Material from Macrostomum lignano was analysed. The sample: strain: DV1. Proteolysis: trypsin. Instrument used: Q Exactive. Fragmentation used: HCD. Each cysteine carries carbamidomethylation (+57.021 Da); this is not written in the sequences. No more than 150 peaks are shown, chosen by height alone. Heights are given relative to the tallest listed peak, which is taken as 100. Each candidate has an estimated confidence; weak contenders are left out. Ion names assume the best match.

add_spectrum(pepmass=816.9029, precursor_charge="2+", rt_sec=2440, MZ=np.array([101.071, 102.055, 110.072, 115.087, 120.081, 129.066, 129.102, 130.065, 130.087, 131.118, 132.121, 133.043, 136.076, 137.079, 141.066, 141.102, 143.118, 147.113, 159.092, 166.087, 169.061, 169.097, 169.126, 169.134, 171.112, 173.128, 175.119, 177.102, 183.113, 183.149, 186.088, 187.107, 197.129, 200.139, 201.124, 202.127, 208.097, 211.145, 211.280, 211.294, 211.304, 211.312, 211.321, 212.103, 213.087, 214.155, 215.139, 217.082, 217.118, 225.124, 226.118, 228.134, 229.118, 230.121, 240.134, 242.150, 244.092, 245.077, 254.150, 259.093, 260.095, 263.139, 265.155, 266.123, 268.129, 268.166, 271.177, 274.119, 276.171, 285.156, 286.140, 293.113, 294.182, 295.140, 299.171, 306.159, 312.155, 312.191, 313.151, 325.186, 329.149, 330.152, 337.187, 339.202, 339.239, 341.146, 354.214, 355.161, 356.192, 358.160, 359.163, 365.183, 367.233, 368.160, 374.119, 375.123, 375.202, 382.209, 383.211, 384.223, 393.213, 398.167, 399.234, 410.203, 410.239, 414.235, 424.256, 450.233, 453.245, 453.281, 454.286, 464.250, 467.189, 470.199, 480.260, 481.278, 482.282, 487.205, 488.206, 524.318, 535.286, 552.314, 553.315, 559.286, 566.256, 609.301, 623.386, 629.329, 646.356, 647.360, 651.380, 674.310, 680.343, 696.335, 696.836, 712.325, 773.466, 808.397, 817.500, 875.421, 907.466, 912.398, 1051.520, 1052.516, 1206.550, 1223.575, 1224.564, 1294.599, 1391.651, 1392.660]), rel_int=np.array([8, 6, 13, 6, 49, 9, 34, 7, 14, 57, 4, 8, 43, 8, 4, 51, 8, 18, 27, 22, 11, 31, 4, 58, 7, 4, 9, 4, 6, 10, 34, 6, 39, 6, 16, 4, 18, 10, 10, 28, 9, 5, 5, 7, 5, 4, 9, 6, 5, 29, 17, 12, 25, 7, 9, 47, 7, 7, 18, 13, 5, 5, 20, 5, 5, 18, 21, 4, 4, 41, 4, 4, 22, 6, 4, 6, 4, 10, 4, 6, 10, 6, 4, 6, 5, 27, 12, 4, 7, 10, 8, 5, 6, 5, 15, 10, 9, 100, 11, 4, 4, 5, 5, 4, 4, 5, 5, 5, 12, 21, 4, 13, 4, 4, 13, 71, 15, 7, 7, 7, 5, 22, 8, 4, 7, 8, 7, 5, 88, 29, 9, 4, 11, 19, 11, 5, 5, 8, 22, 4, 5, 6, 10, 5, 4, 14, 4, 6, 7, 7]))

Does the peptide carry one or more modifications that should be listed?
None.

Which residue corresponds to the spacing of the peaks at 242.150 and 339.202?
Delta = 97.052; match: proline (P) (residue mass 97.053).

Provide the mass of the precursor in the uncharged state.
Take the m/z, subtract 1.00728, multiply what remains by 2, and you get 1631.791 Da.

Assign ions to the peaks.
147.113 -> y1 +K, 294.182 -> y2 +F, 480.260 -> y3 +W, 609.301 -> y4 +E, 680.343 -> y5 +A, 808.397 -> y6 +Q, 907.466 -> y7 +V, 1051.520 -> y9 +GS, 1223.575 -> y11 +GD, 1294.599 -> y12 +A, 1391.651 -> y13 +P, 696.335 -> y13²⁺, 242.150 -> b2 +LQ, 339.202 -> b3 +P, 410.239 -> b4 +A, 129.102 -> y1-H2O, 130.087 -> y1-NH3, 276.171 -> y2-H2O, 1206.550 -> y11-NH3, 225.124 -> b2-NH3, 393.213 -> b4-NH3, 450.233 -> b5-NH3, 214.155 -> a2, 101.071 -> Imm-Q, 102.055 -> Imm-E, 120.081 -> Imm-F, 159.092 -> Imm-W, 696.836 -> y13²⁺ M+1, 1052.516 -> y9 M+1, 1392.660 -> y13 M+1

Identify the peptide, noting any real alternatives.
LQPAGDGSVQAEWFK
Assignment confidence: 99%
Also possible: none

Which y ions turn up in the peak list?
y1, y2, y3, y4, y5, y6, y7, y9, y11, y12 and y13.